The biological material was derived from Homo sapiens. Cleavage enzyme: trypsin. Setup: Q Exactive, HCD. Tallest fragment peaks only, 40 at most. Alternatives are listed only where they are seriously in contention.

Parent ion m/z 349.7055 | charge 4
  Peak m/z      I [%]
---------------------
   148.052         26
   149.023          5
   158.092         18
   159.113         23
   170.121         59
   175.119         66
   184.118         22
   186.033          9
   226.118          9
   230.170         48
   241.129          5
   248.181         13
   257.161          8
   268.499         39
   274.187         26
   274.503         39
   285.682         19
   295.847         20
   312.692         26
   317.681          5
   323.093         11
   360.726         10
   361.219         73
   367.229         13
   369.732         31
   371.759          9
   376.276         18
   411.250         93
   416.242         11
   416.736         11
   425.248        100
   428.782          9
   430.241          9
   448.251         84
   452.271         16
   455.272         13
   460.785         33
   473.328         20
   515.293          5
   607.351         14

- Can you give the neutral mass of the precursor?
  It comes to 1394.793 Da, via (m/z − 1.00728) × 4.

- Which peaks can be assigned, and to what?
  [(175.12, "y1"), (274.19, "y2"), (361.22, "y3"), (448.25, "y4"), (515.29, "y9++"), (367.23, "b1"), (184.12, "b1++"), (312.69, "b3++"), (425.25, "b5++"), (158.09, "y1-NH3"), (257.16, "y2-NH3"), (430.24, "y4-H2O"), (607.35, "b3-NH3"), (416.24, "b5-H2O++"), (416.74, "b5-NH3++"), (226.12, "int(PQ)"), (230.17, "intact tag")]

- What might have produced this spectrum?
  * (+229.16)-HTRPQVSSVR (0.99)

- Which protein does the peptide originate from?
  Thymidine kinase 2, mitochondrial (TK2, O00142), residues 121 to 130.

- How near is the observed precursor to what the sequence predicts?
  Computed m/z 349.7059, giving -1.2 ppm error.

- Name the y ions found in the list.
  y1, y2, y3, y4 and y9.

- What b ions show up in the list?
  b1, b3 and b5.